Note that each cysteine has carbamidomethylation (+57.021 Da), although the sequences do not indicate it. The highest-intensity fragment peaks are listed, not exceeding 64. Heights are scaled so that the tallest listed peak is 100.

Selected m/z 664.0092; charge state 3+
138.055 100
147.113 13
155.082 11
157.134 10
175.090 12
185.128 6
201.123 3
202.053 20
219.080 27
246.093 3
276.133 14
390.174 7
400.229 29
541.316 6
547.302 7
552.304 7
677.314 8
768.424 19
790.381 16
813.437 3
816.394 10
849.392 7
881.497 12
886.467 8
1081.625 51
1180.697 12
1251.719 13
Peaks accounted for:
y1 +K: 147.113
y6: 768.424
y7 +I: 881.497
y9 +SL: 1081.625
y9²⁺: 541.316
y10 +V: 1180.697
y11 +A: 1251.719
y15²⁺: 886.467
b2 +AM(ox): 219.080
b2-CH4SO: 155.082
int. FQN: 390.174
Shortlist:
- AM(ox)FQNMAVSLIEHELIK (confidence 90%)
Molecular formula: C88H144N22O26S2
Monoisotopic mass: 1989.0064 Da
Precursor mass error: -0.3 ppm
Intensity explained: 41%
Cleavages seen: 7 of 16
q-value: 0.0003
From protein: Large ribosomal subunit protein bL17 (rplQ, Q88QL0)
Position in protein: 19-35
Precursor neutral mass: 1989.006 Da
Order not shown by the fragments: A1-M2, F3-M6, S9-L10, E12-I16

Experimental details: The sample derives from Pseudomonas putida KT2440. Sample conditions: strain: PaW85 (KT2440 isogenic); material: whole cells; genotype: rluA deletion; medium: M9 glucose + casamino acids; time: mid-log phase. Digestion enzyme: trypsin. The instrument was LTQ Orbitrap XL.